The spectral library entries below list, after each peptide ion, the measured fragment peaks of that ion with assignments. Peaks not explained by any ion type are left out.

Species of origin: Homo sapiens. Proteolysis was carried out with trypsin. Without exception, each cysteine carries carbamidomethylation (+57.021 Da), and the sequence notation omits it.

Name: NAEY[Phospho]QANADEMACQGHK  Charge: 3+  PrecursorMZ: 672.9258
469.255: 23 = y4
529.222: 31 = y9-H2O++
558.156: 100 = b4
629.281: 32 = y5
630.758: 33 = y11++
686.210: 25 = b5
700.327: 49 = y6
730.304: 30 = y13++
757.259: 36 = b6
843.313: 41 = y14-NH3++
851.820: 71 = y14++
907.832: 43 = y15-NH3++
916.345: 68 = y15++
935.835: 24 = b16++
942.392: 32 = y8-H2O
Match confidence: 0.99